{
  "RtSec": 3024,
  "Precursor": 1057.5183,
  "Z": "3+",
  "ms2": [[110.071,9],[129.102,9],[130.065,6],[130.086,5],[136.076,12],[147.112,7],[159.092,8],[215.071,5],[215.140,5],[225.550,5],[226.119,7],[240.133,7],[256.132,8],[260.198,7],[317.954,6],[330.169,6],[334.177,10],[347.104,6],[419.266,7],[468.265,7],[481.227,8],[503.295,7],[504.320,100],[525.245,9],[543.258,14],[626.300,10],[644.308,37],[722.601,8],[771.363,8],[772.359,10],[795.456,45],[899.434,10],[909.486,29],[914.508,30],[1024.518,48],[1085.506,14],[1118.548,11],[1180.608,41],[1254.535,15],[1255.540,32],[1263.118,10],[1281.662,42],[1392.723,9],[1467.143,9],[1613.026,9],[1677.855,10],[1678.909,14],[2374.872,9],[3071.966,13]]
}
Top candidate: RNKVTPN[Deamidated]GYTLDQC[Carbamidomethyl]IQTGVDNPGHPFIK
How sure: about even
Could also be: RN[Deamidated]KVTPNGYTLDQC[Carbamidomethyl]IQTGVDNPGHPFIK (less likely); RNKVTPNGYTLDQ[Deamidated]C[Carbamidomethyl]IQTGVDNPGHPFIK (less likely); RNKVTPNGYTLDQC[Carbamidomethyl]IQTGVDNPGHPFIK isolated at M+1 (less likely)
Source protein: Creatine kinase S-type, mitochondrial (CKMT2, P17540); Position in protein: 77-104; Protein's organism: Homo sapiens; Neutral mass: 3169.533 Da
Fragment assignments under the best match: 110.071 Imm-H | 129.102 y1-H2O | 130.086 y1-NH3 | 136.076 Imm-Y | 147.112 y1 | 215.140 internal TL | 260.198 y2 | 504.320 y4 | 795.456 y7 | 909.486 y8 | 1024.518 y9 | 1180.608 y11 | 1281.662 y12

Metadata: The specimen is from Homo sapiens. These are HCD spectra.